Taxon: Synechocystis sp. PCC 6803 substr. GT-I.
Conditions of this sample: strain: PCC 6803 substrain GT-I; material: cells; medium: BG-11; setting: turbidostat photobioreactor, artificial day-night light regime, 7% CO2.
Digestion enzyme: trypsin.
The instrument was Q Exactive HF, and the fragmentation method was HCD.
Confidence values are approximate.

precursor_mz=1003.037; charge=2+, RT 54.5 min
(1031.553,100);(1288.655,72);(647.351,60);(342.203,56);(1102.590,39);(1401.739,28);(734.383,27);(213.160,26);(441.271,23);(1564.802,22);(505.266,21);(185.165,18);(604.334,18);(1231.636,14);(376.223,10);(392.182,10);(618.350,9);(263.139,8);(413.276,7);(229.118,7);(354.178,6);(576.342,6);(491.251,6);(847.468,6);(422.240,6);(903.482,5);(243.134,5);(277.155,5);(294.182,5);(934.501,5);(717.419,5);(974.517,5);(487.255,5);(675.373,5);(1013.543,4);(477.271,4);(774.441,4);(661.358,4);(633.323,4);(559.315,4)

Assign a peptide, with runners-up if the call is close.
#1 VIEVYLGEAPSLSPQQFK, probability 99%

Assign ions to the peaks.
185.165 a2, 213.160 b2, 229.118 internal EV, 243.134 internal IE, 263.139 internal VY, 277.155 y2-17, 294.182 y2, 342.203 b3, 354.178 internal PQQ, 376.223 internal VYL, 392.182 internal EVY, 413.276 a4, 422.240 y3, 441.271 b4, 505.266 internal IEVY, 576.342 a5, 604.334 b5, 647.351 y5, 717.419 b6, 734.383 y6, 774.441 b7, 847.468 y7, 903.482 b8, 934.501 y8, 974.517 b9, 1013.543 y9-18, 1031.553 y9, 1102.590 y10, 1231.636 y11, 1288.655 y12, 1401.739 y13, 1564.802 y14

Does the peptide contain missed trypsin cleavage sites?
It has none.

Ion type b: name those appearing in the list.
b2, b3, b4, b5, b6, b7, b8 and b9.

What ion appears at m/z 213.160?
m/z 213.160 is due to b2, that is, the first 2 residues (VI), charge 1+.